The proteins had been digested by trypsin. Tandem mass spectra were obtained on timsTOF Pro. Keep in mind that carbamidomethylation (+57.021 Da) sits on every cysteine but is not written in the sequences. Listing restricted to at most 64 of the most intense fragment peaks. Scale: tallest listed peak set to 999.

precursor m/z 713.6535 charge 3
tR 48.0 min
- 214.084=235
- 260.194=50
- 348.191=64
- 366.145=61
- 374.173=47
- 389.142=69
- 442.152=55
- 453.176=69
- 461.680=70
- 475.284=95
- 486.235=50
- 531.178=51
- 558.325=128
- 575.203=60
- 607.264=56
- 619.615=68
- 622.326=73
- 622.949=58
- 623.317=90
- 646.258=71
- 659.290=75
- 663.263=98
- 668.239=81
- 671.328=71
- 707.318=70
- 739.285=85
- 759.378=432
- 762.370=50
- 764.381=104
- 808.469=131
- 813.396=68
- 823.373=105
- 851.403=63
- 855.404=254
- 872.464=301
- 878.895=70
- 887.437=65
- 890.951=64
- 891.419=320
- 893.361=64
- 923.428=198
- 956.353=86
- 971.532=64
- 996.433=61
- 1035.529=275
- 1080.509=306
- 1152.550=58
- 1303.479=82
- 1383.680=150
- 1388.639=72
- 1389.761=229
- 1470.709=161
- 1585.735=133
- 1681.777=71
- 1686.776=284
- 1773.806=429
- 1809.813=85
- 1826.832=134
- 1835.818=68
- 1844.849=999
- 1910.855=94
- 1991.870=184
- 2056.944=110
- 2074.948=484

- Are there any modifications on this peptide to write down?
  Yep: oxidation on M2 and oxidation on M14.

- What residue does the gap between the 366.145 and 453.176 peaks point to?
  With a residue mass of 87.032, serine (S) matches the gap of 87.031.

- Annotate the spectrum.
  260.19 (y2) | 475.28 (y4) | 622.33 (y5) | 759.38 (y6) | 872.46 (y7) | 1035.53 (y8) | 1383.68 (y11) | 1470.71 (y12) | 1585.74 (y13) | 1686.78 (y14) | 1773.81 (y15) | 1844.85 (y16) | 1991.87 (y17) | 996.43 (y17++) | 366.15 (b3) | 453.18 (b4) | 558.33 (y5-CH4SO) | 808.47 (y7-CH4SO) | 971.53 (y8-CH4SO) | 878.90 (y15-NH3++) | 1826.83 (y16-H2O) | 893.36 (b9-CH4SO)

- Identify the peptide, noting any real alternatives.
  1. FM[Oxidation]ASTDSSNFYLHM[Oxidation]SQLK, probability 0.99

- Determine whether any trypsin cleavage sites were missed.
  Count: 0.